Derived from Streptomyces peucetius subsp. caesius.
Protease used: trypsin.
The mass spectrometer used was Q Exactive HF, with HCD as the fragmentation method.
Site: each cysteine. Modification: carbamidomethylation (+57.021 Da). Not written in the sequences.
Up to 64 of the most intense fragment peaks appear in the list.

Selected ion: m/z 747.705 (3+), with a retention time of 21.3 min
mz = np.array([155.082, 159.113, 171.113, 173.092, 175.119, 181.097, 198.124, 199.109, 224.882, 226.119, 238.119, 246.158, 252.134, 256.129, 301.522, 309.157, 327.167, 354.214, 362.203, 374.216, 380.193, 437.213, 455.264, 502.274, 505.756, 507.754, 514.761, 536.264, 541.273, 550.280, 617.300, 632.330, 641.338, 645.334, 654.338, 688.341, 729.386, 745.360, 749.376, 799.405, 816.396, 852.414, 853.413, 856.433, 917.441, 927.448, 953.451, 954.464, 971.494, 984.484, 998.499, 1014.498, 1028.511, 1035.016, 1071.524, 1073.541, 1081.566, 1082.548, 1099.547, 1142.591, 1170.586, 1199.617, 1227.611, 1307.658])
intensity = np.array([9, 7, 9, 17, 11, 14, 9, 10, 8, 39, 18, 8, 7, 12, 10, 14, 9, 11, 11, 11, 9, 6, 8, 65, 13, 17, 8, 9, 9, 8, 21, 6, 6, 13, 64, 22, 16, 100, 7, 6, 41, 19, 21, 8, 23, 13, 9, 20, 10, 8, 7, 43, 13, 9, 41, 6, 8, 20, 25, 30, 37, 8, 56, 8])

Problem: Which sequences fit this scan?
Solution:
1. TATGSARPSAAGAAGPTAGADGAGAAR, 99%

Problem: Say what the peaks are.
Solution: 155.082 -> b2-H2O, 171.113 -> int(PT-CO), 173.092 -> b2, 175.119 -> y1, 181.097 -> int(PT-H2O), 199.109 -> int(PT), 226.119 -> int(AGP), 246.158 -> y2, 256.129 -> b3-H2O, 309.157 -> y7^2, 327.167 -> int(PSAA), 374.216 -> y4, 502.274 -> y6, 505.756 -> b12-H2O^2, 507.754 -> y12^2, 514.761 -> b12^2, 536.264 -> y13^2, 541.273 -> b13-H2O^2, 550.280 -> b13^2, 617.300 -> y7, 645.334 -> b7, 688.341 -> y8, 745.360 -> y9, 816.396 -> y10, 917.441 -> y11, 954.464 -> b11-NH3, 971.494 -> b11, 984.484 -> y24^2, 1014.498 -> y12, 1028.511 -> b12, 1035.016 -> y25^2, 1071.524 -> y13, 1099.547 -> b13, 1142.591 -> a14, 1170.586 -> b14, 1199.617 -> a15, 1227.611 -> b15

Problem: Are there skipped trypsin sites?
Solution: There are none.

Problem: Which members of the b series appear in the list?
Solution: b2, b7, b11, b12, b13, b14 and b15.